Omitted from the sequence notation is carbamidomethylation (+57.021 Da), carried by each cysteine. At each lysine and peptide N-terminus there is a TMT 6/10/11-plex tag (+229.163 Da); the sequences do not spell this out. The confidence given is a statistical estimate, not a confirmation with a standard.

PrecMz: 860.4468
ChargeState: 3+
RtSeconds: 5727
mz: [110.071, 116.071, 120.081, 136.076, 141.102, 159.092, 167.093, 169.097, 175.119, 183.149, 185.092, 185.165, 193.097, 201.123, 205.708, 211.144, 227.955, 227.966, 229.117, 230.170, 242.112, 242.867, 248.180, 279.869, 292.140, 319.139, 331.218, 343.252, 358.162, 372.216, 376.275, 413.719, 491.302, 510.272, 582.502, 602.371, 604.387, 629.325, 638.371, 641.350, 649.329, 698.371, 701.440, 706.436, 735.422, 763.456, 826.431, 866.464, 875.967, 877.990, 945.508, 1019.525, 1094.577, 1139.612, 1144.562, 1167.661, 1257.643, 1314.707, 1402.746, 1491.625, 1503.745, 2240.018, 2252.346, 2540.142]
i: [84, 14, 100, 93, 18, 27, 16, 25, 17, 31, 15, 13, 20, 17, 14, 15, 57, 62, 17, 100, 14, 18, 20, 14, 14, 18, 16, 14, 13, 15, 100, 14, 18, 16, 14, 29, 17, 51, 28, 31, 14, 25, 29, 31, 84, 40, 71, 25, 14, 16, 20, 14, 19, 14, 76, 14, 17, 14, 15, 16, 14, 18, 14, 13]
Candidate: TYFGQFGNIVEVEMPFDK
Reliability: near certain, 99%
Precursor mass error: +0.1 ppm; Share of listed intensity explained: 45%; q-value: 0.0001; From protein: RNA-binding protein squid (sqd, Q08473); Taxon: Drosophila melanogaster
Matched peaks: [(120.081, "immonium F"), (136.076, "immonium Y"), (230.170, "tag ion"), (319.139, "int. FGN"), (331.218, "b1"), (358.162, "int. EVE"), (376.275, "y1"), (491.302, "y2"), (638.371, "y3"), (641.350, "b3"), (698.371, "b4"), (735.422, "y4"), (826.431, "b5"), (866.464, "y5"), (1094.577, "y7"), (1144.562, "b8"), (1257.643, "b9")]

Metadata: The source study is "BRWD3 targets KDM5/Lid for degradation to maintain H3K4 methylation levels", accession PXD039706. Organism: Drosophila melanogaster. Sample details: material: embryos; time: 18-24 h after egg laying; extract: anti-HA immunoprecipitation; mixed conditions: BRWD3-HA IP and Oregon-R control IP, 3 replicates each. Digest: trypsin. Setup: Orbitrap Fusion, HCD.